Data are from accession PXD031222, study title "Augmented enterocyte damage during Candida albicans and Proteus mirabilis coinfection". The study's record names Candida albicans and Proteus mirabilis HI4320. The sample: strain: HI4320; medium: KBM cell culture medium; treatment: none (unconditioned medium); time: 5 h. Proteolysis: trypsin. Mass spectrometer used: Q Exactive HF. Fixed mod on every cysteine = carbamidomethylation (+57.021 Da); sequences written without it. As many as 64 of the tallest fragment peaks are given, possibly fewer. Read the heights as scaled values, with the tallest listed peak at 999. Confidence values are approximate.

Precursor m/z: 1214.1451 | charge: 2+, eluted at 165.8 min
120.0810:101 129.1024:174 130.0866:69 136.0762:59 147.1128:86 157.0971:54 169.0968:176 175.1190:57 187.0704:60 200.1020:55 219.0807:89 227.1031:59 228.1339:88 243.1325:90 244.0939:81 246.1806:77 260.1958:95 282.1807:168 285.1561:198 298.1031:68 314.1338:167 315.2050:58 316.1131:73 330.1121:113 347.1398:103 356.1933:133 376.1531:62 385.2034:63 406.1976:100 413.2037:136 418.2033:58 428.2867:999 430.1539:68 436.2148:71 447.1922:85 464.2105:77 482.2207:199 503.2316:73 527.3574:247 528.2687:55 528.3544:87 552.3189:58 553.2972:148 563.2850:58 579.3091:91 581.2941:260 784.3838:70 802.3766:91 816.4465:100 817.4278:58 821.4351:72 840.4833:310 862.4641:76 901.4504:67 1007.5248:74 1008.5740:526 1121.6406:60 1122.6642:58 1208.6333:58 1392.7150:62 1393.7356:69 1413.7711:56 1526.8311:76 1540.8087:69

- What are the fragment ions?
  147.11	y1
260.20	y2
428.29	y4
527.36	y5
840.48	y8
1008.57	y10
1413.77	y13
157.10	b2
285.16	b3
356.19	b4
503.23	b5
802.38	b8
901.45	b9
130.09	y1-17
129.10	a2
169.10	int. PA
187.07	int. DA
200.10	int. QA
219.08	int. AM[Oxidation]
228.13	int. VQ
243.13	int. IE
282.18	int. LPA
314.13	int. PTD
347.14	int. QAM[Oxidation]
376.15	int. M[Oxidation]LD
406.20	int. IEY
413.20	int. PTDV
447.19	int. AM[Oxidation]LD
581.29	int. PAPTDV
136.08	imm(Y)

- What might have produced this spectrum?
  GVQAM[Oxidation]LDAVIEYLPAPTDVPAIK
Confidence: confident